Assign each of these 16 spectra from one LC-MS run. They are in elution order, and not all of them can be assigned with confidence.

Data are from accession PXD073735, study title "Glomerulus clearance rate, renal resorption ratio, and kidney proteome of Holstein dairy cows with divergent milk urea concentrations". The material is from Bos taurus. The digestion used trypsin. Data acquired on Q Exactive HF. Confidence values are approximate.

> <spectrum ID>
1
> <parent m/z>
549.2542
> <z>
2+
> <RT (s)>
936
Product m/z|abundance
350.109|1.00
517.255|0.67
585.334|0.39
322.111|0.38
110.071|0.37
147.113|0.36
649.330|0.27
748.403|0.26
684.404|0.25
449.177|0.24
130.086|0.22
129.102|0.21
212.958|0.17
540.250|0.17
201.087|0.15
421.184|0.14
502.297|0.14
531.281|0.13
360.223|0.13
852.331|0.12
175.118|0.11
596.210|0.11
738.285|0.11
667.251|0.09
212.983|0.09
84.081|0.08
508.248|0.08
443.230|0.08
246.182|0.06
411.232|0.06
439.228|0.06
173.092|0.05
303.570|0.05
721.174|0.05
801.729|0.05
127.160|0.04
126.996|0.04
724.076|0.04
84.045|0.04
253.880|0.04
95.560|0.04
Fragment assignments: 147.11 [y(1) +K], 246.18 [y(2) +V], 360.22 [y(4) +GG], 502.30 [y(6) +AA], 649.33 [y(7) +M[Oxidation]], 748.40 [y(8) +V], 443.23 [y(9)^2+ +H], 350.11 [b(3) +DN[Ammonia-loss]H], 449.18 [b(4) +V], 596.21 [b(5) +M[Oxidation]], 667.25 [b(6) +A], 738.29 [b(7) +A], 852.33 [b(9) +GG], 129.10 [y(1)-H2O], 130.09 [y(1)-NH3], 585.33 [y(7)-CH4SO], 684.40 [y(8)-CH4SO], 411.23 [y(9)-CH4SO^2+], 322.11 [a(3)], 421.18 [a(4)], 517.26 [precursor-CH4SO^2+], 540.25 [precursor-H2O^2+], 84.08 [imm(K-NH3)], 110.07 [imm(H)]
Likeliest peptide: DN[Ammonia-loss]HVM[Oxidation]AAGGVK
Confidence in the match: moderate

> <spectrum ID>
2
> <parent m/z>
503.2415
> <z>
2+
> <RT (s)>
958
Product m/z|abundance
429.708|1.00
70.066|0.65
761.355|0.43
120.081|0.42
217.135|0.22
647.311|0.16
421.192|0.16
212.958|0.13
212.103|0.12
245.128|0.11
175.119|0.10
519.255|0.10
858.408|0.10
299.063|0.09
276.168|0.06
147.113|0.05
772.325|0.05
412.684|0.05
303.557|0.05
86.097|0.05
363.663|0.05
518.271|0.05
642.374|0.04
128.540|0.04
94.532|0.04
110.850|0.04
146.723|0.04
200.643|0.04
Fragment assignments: 175.12 [y(1) +R], 276.17 [y(2) +T], 519.26 [y(4) +N[Deamidated]Q], 647.31 [y(5) +Q], 761.36 [y(6) +N], 858.41 [y(7) +P], 429.71 [y(7)^2+], 245.13 [b(2) +FP], 421.19 [y(7)-NH3^2+], 217.14 [a(2)], 212.10 [PN internal], 70.07 [imm(P)], 120.08 [imm(F)]
Likeliest peptide: FPNQN[Deamidated]QTR
Confidence in the match: low
Runners-up: FPNQNQ[Deamidated]TR (very low); FPNQ[Deamidated]NQTR (very low)
The site of the modification is ambiguous.

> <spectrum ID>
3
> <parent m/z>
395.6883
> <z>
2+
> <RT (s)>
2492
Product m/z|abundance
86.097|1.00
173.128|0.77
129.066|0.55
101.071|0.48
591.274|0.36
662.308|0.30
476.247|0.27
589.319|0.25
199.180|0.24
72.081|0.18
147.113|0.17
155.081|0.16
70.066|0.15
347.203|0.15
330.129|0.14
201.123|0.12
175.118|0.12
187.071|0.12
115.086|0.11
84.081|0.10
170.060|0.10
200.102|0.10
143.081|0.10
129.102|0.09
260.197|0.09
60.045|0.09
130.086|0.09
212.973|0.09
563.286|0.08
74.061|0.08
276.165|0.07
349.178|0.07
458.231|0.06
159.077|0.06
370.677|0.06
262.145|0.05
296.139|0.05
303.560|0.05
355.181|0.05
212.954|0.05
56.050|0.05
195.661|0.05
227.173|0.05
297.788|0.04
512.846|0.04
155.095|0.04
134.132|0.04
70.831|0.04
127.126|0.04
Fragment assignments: 175.12 [y(1) +R], 276.17 [y(2) +T], 347.20 [y(3) +A], 476.25 [y(4) +E], 591.27 [y(5) +D], 296.14 [y(5)^2+], 662.31 [y(6) +A], 129.07 [b(2) +GA], 200.10 [b(3) +A], 458.23 [y(4)-H2O], 101.07 [a(2)], 74.06 [imm(T)]
Likeliest peptide: GAADEATR
Confidence in the match: very high
Theoretical neutral mass: 789.3617 Da
Precursor error: +0.4 ppm
Share of listed intensity explained: 34%
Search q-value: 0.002
From protein: ATP synthase F(1) complex subunit delta, mitochondrial (ATP5F1D, P05630)
Position in protein: 143-150
Termini: one end was not made by the enzyme
Stretches of unproven order: G1-A2

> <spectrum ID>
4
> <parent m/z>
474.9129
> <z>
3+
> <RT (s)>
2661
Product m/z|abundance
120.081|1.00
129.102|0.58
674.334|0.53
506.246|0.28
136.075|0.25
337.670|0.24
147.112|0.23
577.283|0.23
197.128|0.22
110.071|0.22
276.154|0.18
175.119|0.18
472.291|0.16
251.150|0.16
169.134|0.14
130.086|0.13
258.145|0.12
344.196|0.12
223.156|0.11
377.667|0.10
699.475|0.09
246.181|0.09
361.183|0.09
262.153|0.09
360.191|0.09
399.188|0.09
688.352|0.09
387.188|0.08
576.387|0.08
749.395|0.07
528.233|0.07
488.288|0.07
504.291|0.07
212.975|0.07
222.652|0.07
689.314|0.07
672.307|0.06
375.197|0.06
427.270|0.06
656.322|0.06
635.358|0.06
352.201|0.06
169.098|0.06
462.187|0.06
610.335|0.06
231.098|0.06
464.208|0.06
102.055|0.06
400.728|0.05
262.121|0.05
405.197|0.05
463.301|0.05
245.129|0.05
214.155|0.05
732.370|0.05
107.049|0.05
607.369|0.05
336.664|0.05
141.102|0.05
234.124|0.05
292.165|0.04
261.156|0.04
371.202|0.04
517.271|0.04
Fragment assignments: 147.11 [y(1) +K], 276.15 [y(2) +E], 405.20 [y(3) +E], 506.25 [y(4) +T], 577.28 [y(5) +A], 674.33 [y(6) +P], 337.67 [y(6)^2+], 488.29 [b(4)], 635.36 [b(5) +F], 749.40 [b(6) +N], 375.20 [b(6)^2+], 129.10 [y(1)-H2O], 130.09 [y(1)-NH3], 258.15 [y(2)-H2O], 387.19 [y(3)-H2O], 656.32 [y(6)-H2O], 371.20 [b(3)-H2O], 732.37 [b(6)-NH3], 141.10 [PA-CO internal], 169.10 [PA internal], 231.10 [TE internal], 360.19 [FP[Oxidation]V internal], 361.18 [VFN internal], 399.19 [PATE internal], 102.06 [imm(E)], 120.08 [imm(F)]
Likeliest peptide: KFP[Oxidation]VFNPATEEK
Confidence in the match: low

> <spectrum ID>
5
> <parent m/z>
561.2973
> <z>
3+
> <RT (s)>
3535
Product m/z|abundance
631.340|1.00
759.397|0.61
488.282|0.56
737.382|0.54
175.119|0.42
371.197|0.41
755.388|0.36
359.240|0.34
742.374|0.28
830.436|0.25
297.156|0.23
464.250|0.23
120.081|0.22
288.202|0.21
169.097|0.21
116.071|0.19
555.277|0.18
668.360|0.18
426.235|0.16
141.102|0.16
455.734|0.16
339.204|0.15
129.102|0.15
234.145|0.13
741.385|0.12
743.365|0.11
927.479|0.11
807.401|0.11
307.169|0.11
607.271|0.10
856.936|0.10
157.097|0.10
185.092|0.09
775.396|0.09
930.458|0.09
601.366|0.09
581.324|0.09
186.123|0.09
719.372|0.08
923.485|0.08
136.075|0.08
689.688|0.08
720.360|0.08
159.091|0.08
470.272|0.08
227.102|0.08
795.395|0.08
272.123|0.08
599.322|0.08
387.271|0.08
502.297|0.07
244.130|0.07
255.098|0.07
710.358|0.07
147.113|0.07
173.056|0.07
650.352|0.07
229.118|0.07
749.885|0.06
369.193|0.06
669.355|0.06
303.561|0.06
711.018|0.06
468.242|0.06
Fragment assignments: 175.12 [y(1) +R], 288.20 [y(2) +L], 359.24 [y(3) +A], 488.28 [y(4) +E], 631.34 [y(5) +E[Methyl]], 759.40 [y(6) +Q], 830.44 [y(7) +A], 927.48 [y(8) +P], 464.25 [y(8)^2+], 185.09 [b(2) +SP], 426.24 [b(4) +LQ], 555.28 [b(5) +E], 668.36 [b(6) +L], 755.39 [b(7) +S], 923.49 [b(9) +PA], 470.27 [y(4)-H2O], 307.17 [y(5)-H2O^2+], 741.39 [y(6)-H2O], 742.37 [y(6)-NH3], 371.20 [y(6)-H2O^2+], 455.73 [y(8)-NH3^2+], 650.35 [b(6)-H2O], 737.38 [b(7)-H2O], 157.10 [a(2)], 141.10 [PA-CO internal], 169.10 [PA internal], 244.13 [QE[Methyl]-CO internal], 272.12 [QE[Methyl] internal], 297.16 [PAQ internal], 339.20 [PLQ internal], 468.24 [PLQE internal]
Likeliest peptide: SPLQELSPAQE[Methyl]EALR
Confidence in the match: high
Theoretical neutral mass: 1680.8683 Da
Precursor error: +1.1 ppm
Share of listed intensity explained: 72%
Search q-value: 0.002
From protein: 4-hydroxy-2-oxoglutarate aldolase, mitochondrial (HOGA1, Q0P5I5)
Position in protein: 304-318
Stretches of unproven order: S1-P2, L3-Q4

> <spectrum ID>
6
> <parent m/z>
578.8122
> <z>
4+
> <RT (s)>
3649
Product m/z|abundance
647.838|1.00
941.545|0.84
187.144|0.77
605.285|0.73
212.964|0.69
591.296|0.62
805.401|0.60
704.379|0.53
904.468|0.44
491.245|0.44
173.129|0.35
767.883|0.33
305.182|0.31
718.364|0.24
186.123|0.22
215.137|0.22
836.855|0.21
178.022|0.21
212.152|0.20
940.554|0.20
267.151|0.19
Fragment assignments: 305.18 [y(3) +SAK], 491.25 [y(5) +GE], 605.29 [y(6) +N], 718.36 [y(7) +I], 805.40 [y(8) +S], 904.47 [y(9) +V], 186.12 [b(2) +GK], 591.30 [b(12)^2+], 647.84 [b(13)^2+ +I], 704.38 [b(14)^2+ +I]
Likeliest peptide: GKAEAADLRPGDIIVSINGESAK with an M+1 precursor
Confidence in the match: high
Theoretical neutral mass: 2310.2179 Da
Share of listed intensity explained: 55%
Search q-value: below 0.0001
From protein: PDZ and LIM domain protein 2 (PDLIM2, Q3T0C8)
Position in protein: 36-58
Stretches of unproven order: G1-K2, A3-D12, G19-E20, S21-K23

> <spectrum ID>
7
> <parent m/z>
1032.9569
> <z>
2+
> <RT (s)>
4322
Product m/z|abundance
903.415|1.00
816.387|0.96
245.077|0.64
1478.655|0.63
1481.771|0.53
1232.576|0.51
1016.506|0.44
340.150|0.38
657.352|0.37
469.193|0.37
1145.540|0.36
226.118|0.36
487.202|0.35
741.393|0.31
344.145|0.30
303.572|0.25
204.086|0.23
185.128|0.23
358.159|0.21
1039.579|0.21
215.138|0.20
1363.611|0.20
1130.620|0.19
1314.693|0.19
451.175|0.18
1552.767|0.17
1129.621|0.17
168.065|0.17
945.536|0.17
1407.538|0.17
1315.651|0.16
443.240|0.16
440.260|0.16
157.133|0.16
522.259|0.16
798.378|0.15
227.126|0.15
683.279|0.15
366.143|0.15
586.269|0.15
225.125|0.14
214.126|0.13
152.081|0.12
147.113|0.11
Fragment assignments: 147.11 [y(1) +K], 816.39 [y(6)], 903.42 [y(7) +S], 1016.51 [y(8) +L], 1145.54 [y(9) +E], 1232.58 [y(10) +S], 1363.61 [y(11) +M], 1478.66 [y(12) +D], 358.16 [b(3) +ELD], 487.20 [b(4) +E], 586.27 [b(5) +V], 443.24 [y(3)-H2O], 798.38 [y(6)-H2O], 225.13 [b(2)-H2O], 340.15 [b(3)-H2O], 469.19 [b(4)-H2O], 683.28 [b(6)-H2O], 215.14 [a(2)], 245.08 [DE internal], 344.15 [DEV internal]
Likeliest peptide: ELDEVDMSELSPEEQWK with an M+1 precursor
Confidence in the match: very high
Theoretical neutral mass: 2062.9041 Da
Share of listed intensity explained: 59%
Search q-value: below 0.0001
From protein: Ring finger protein 121 (RNF121, F1MM46)
Position in protein: 18-34
Stretches of unproven order: E1-D3, P12-W16

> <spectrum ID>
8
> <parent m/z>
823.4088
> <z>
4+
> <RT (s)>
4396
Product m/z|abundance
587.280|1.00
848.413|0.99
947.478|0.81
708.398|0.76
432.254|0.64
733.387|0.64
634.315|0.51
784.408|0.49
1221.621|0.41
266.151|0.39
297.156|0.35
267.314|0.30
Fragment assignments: 432.25 [y(4)], 634.32 [y(6) +SD], 733.39 [y(7) +V], 848.41 [y(8) +D], 947.48 [y(9) +V], 587.28 [b(6)], 266.15 [PPA internal]
Likeliest peptide: GPVFGEPPALPHAGAVSLGEGQGSEVDVSDLGSR with an M+2 precursor
Confidence in the match: low

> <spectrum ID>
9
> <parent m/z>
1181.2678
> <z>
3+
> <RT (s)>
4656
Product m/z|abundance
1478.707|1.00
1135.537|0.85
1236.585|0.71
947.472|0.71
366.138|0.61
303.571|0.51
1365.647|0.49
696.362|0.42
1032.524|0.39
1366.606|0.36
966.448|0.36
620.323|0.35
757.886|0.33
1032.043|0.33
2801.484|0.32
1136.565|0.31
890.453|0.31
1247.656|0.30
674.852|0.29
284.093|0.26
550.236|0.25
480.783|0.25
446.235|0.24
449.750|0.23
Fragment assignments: 620.32 [y(6)], 890.45 [y(9) +QAA], 947.47 [y(10) +G], 1135.54 [y(12) +GM], 1236.59 [y(13) +T], 1478.71 [y(15) +LE], 696.36 [b(7)], 1247.66 [b(13)], 674.85 [b(14)^2+ +T], 1032.04 [b(21)^2+]
Likeliest peptide: KPSQPASPGLANVTTTVEGNILETGMGQAASEASVK with an M+1 precursor
Confidence in the match: high
Theoretical neutral mass: 3539.7777 Da
Share of listed intensity explained: 52%
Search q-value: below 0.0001
From protein: Protein deacetylase HDAC6 (HDAC6, A0A3Q1MFK1)
Position in protein: 945-980
Stretches of unproven order: K1-S7, P8-V13, T15-I21, L22-E23, G25-M26, Q28-A30, S31-K36

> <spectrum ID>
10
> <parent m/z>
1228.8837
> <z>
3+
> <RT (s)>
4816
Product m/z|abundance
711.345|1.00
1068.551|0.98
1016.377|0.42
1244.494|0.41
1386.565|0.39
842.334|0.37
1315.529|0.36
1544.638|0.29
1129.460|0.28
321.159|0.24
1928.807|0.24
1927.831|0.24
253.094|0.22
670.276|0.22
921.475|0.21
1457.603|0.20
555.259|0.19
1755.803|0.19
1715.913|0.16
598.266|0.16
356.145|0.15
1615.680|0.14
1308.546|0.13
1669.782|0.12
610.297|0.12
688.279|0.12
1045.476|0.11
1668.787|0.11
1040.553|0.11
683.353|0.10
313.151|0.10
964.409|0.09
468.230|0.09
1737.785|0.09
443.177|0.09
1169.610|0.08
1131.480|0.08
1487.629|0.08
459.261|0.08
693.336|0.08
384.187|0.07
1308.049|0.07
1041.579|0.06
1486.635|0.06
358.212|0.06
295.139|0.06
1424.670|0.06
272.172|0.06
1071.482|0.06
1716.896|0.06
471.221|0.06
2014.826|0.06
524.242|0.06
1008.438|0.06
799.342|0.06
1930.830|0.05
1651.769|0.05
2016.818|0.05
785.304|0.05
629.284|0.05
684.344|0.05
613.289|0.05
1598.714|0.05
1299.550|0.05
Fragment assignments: 321.16 [y(2) +C[Propionamide]K], 468.23 [y(3) +F], 555.26 [y(4) +S], 670.28 [y(5) +D], 785.30 [y(6) +D], 842.33 [y(7) +G], 1016.38 [y(8) +C[Propionamide]], 1129.46 [y(9) +L], 1244.49 [y(10) +D], 1315.53 [y(11) +A], 1386.57 [y(12) +A], 1457.60 [y(13) +A], 1544.64 [y(14) +S], 1615.68 [y(15) +A], 1927.83 [y(18) +PSQ], 964.41 [y(18)^2+], 2014.83 [y(19) +S], 1308.05 [y(25)^2+], 1486.64 [y(28)^2+ +PLF], 253.09 [b(2) +HD], 598.27 [b(5) +PTF], 711.35 [b(6) +L], 921.48 [b(8) +PL], 1068.55 [b(9) +F], 1668.79 [b(15)], 1755.80 [b(16) +S], 799.34 [y(15)-H2O^2+], 1299.55 [y(25)-NH3^2+], 693.34 [b(6)-H2O], 1737.79 [b(16)-H2O], 683.35 [a(6)], 1040.55 [a(9)], 295.14 [PSQ-H2O internal], 313.15 [PSQ internal], 356.15 [PEE internal], 358.21 [FLP internal], 384.19 [PSQA internal], 443.18 [PEES internal], 459.26 [PTFL internal], 471.22 [PSQAS internal], 1308.55 [y(25)^2+ isotope], 1669.78 [b(15) isotope]
Likeliest peptide: HDPTFLPLFPEESSASPSQASAAADLC[Propionamide]GDDSFC[Propionamide]K with an M+2 precursor
Confidence in the match: very high
Theoretical neutral mass: 3681.6239 Da
Share of listed intensity explained: 83%
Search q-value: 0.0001
From protein: Sushi domain containing 2 (SUSD2, F1MSE7)
Position in protein: 682-715
Stretches of unproven order: H1-D2, P3-F5, P7-L8, P10-A15, P17-Q19, C33-K34

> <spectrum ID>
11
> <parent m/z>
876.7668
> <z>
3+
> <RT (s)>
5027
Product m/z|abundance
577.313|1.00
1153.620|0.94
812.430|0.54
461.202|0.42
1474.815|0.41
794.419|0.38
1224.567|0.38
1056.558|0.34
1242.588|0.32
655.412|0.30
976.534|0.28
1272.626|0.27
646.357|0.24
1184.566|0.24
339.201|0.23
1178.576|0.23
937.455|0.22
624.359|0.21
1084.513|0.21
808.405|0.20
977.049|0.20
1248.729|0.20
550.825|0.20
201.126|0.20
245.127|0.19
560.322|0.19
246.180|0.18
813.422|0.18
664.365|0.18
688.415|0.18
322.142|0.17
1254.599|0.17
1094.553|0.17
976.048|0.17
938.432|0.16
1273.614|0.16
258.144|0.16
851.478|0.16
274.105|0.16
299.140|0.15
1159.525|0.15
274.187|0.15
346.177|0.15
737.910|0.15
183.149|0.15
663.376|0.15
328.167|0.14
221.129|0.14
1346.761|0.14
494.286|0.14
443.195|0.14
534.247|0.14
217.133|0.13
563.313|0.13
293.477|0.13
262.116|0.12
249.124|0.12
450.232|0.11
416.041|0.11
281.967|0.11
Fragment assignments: 246.18 [y(2) +VK], 560.32 [y(4) +WQ], 808.41 [y(6) +TM[Oxidation]], 937.46 [y(7) +E], 1084.51 [y(8) +F], 1242.59 [y(10) +GT], 339.20 [b(3) +QPI], 812.43 [b(7)], 1056.56 [b(9) +PF], 1272.63 [b(11) +TD], 534.25 [y(8)-NH3^2+], 1224.57 [y(10)-H2O], 450.23 [b(4)-NH3], 563.31 [b(5)-NH3], 663.38 [b(6)-H2O], 664.37 [b(6)-NH3], 794.42 [b(7)-H2O], 1254.60 [b(11)-H2O], 328.17 [ITM-H2O internal], 346.18 [ITM internal], 461.20 [PFTD internal]
Likeliest peptide: QPIQITMPFTDIGTFETM[Oxidation]WQVK with an M+1 precursor
Confidence in the match: high
Theoretical neutral mass: 2626.2811 Da
Share of listed intensity explained: 37%
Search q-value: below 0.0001
From protein: CB1 cannabinoid receptor-interacting protein 1 (CNRIP1, Q17QM9)
Position in protein: 103-124
Stretches of unproven order: Q1-I3, Q4-M7, P8-F9, T10-D11, G13-T14, T17-M18, W19-Q20, V21-K22

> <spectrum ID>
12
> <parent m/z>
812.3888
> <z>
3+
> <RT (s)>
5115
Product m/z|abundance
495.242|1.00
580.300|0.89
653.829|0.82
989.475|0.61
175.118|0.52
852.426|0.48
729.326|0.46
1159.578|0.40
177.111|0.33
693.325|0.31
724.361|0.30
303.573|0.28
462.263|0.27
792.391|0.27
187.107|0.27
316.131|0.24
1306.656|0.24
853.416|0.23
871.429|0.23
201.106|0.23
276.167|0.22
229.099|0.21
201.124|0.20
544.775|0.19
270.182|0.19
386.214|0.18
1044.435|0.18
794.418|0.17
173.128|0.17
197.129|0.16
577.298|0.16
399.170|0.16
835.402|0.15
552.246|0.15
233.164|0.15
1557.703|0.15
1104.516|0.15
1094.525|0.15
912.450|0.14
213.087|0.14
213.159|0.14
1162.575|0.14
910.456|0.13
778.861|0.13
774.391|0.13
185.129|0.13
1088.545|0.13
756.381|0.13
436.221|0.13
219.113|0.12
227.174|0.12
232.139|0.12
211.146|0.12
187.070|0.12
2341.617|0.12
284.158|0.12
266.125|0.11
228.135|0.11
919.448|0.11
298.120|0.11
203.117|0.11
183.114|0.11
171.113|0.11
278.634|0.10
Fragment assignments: 175.12 [y(1) +R], 276.17 [y(2) +T], 462.26 [y(4) +SV], 577.30 [y(5) +D], 724.36 [y(6) +F], 852.43 [y(7) +Q], 989.48 [y(8) +H], 495.24 [y(8)^2+], 1088.55 [y(9) +V], 544.78 [y(9)^2+], 1159.58 [y(10) +A], 580.30 [y(10)^2+], 1306.66 [y(11) +F], 653.83 [y(11)^2+], 729.33 [y(12)^2+ +C[Trioxidation]], 778.86 [y(13)^2+ +V], 835.40 [y(14)^2+ +L], 187.11 [b(2) +SV], 284.16 [b(3) +P], 171.11 [AV internal], 173.13 [VT-CO internal], 183.11 [VT-H2O internal], 197.13 [VP internal], 201.11 [PM-CO internal], 201.12 [VT internal], 213.16 [LV internal], 219.11 [FA internal], 229.10 [PM internal], 266.13 [HQ internal], 298.12 [PMS-H2O internal], 316.13 [PMS internal], 693.33 [PMSTYL internal]
Likeliest peptide: SVPMSTYLVC[Trioxidation]FAVHQFDSVTR
Confidence in the match: high
Theoretical neutral mass: 2434.1297 Da
Precursor error: +6.1 ppm
Share of listed intensity explained: 65%
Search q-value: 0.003
From protein: Glutamyl aminopeptidase (ENPEP, Q32LQ0)
Position in protein: 281-301
Stretches of unproven order: S1-V2, M4-Y7, S18-V19

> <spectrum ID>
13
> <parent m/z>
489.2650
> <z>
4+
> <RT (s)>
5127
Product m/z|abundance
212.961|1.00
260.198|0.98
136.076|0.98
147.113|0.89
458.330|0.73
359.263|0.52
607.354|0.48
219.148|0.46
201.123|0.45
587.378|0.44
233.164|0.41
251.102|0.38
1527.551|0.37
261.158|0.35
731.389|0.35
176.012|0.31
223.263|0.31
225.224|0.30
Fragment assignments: 147.11 [y(1) +K], 260.20 [y(2) +L], 359.26 [y(3) +V], 458.33 [y(4) +V], 587.38 [y(5) +E], 607.35 [y(10)^2+], 251.10 [b(2) +YS], 136.08 [imm(Y)]
Likeliest peptide: YSNFDILRDELEVVLK with an M+1 precursor
Confidence in the match: high
Theoretical neutral mass: 1952.0255 Da
Share of listed intensity explained: 56%
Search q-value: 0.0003
From protein: Neprilysin (MME, E1BPL8)
Position in protein: 104-119
Stretches of unproven order: Y1-S2, N3-I6, L7-L11

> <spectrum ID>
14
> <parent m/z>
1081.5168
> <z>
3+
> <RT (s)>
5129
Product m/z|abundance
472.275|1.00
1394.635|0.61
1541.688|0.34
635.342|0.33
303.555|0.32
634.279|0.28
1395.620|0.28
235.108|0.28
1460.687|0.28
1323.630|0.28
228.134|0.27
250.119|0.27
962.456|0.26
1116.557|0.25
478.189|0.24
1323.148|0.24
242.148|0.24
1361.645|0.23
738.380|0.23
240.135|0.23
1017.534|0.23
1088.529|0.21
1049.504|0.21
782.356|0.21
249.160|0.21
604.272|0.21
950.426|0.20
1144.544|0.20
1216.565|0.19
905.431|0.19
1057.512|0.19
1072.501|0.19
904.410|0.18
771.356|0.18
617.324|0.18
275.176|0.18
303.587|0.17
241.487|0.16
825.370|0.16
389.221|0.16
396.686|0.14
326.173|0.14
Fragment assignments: 472.28 [y(4)], 635.34 [y(5) +Y], 962.46 [y(8) +N[Ammonia-loss]TE], 1394.64 [y(13)], 1541.69 [y(14) +F], 771.36 [y(14)^2+], 235.11 [b(2) +AY], 478.19 [b(5) +AGD], 904.41 [b(9)], 1088.53 [b(11) +LA], 1361.65 [b(14) +SDA], 1460.69 [b(15) +V], 617.32 [y(5)-H2O], 228.13 [VQ internal], 242.15 [QL internal], 326.17 [PVE internal]
Likeliest peptide: AYAGDIANQLASDAVQIFGGNGFN[Ammonia-loss]TEYPVEK
Confidence in the match: very low

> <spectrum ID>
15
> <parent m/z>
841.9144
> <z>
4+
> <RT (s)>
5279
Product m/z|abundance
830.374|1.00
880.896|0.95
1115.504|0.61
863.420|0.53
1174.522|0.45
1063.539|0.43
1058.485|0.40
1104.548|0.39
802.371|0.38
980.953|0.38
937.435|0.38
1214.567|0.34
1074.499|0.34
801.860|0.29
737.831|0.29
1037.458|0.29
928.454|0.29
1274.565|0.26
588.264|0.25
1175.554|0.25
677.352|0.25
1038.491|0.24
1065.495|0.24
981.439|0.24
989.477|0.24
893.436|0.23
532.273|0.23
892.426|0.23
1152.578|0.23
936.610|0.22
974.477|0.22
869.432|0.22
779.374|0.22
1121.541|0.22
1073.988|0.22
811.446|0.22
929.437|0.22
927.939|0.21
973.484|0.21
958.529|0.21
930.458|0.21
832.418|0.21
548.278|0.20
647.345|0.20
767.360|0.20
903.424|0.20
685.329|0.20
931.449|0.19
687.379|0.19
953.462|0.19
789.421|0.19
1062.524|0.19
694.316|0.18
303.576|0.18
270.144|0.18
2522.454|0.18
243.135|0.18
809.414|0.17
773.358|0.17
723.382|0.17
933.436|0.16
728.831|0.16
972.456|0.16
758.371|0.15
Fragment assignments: 548.28 [y(5)], 647.35 [y(6) +V], 863.42 [y(8) +TD], 1037.46 [y(9) +C[Propionamide]], 1174.52 [y(10) +H], 694.32 [y(13)^2+ +GGV], 737.83 [y(14)^2+ +S], 773.36 [y(15)^2+ +A], 801.86 [y(16)^2+ +G], 830.37 [y(17)^2+ +G], 880.90 [y(18)^2+ +T], 937.44 [y(19)^2+ +L], 980.95 [y(20)^2+ +S], 1073.99 [y(21)^2+ +W], 1104.55 [b(10)], 728.83 [y(14)-H2O^2+], 972.46 [y(20)-NH3^2+], 1065.50 [y(21)-NH3^2+], 1121.54 [y(22)-H2O^2+], 973.48 [b(9)-H2O], 1074.50 [y(21)^2+ isotope]
Likeliest peptide: ALFGTIDSWLIWSLTGGASGGVHC[Propionamide]TDVTNASR with an M+1 precursor
Confidence in the match: high
Theoretical neutral mass: 3362.6354 Da
Share of listed intensity explained: 42%
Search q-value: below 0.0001
From protein: Glycerol kinase (GK, Q0IID9)
Position in protein: 173-204
Stretches of unproven order: A1-L10, G20-V22, T25-D26, T28-R32

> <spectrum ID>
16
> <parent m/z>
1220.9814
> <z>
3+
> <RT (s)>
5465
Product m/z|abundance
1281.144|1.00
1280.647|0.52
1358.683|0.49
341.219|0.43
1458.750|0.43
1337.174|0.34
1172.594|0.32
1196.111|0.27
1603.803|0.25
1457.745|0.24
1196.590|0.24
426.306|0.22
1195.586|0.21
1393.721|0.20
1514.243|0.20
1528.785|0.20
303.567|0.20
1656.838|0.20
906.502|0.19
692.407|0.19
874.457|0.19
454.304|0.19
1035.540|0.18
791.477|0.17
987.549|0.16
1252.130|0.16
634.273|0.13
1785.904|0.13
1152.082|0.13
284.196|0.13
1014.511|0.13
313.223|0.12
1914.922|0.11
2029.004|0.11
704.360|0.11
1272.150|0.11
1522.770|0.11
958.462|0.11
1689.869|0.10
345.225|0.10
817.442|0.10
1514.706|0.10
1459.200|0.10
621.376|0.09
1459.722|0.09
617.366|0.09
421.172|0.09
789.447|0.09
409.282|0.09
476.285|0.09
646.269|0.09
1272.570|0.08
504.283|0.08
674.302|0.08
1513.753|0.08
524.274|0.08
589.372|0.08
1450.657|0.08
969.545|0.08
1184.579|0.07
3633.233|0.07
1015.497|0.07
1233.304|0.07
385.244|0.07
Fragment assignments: 345.23 [y(3) +AVR], 621.38 [y(5) +LY], 692.41 [y(6) +A], 791.48 [y(7) +V], 906.50 [y(8) +D], 1035.54 [y(9) +E], 1172.59 [y(10) +H], 1358.68 [y(11) +W], 1457.75 [y(12) +V], 1528.79 [y(13) +A], 1656.84 [y(15) +GA], 1785.90 [y(16) +E], 1914.92 [y(17) +E], 1014.51 [y(18)^2+ +L], 1152.08 [y(20)^2+ +FQ], 1195.59 [y(21)^2+ +S], 1252.13 [y(22)^2+ +L], 1280.65 [y(23)^2+ +G], 1337.17 [y(24)^2+ +L], 1393.72 [y(25)^2+ +L], 1603.80 [y(28)^2+ +YQE], 284.20 [b(3) +GLL], 341.22 [b(4) +G], 454.30 [b(5) +I], 617.37 [b(6) +Y], 874.46 [b(8) +QE], 987.55 [b(9) +L], 1272.15 [y(23)-NH3^2+], 1513.75 [y(27)-NH3^2+], 969.55 [b(9)-H2O], 313.22 [a(4)], 426.31 [a(5)], 589.37 [a(6)], 421.17 [YQE internal], 1281.14 [y(23)^2+ isotope], 1458.75 [y(12) isotope], 1514.24 [y(27)-NH3^2+ isotope]
Likeliest peptide: GLLGIYQELLGLSFQLEEGAAVWHEDVALYAVR with an M+1 precursor
Confidence in the match: very high
Theoretical neutral mass: 3658.9035 Da
Share of listed intensity explained: 74%
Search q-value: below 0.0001
From protein: Thimet oligopeptidase (THOP1, Q1JPJ8)
Position in protein: 368-400
Stretches of unproven order: G1-L3, Q7-E8, F14-Q15, G19-A20, L29-Y30, A31-R33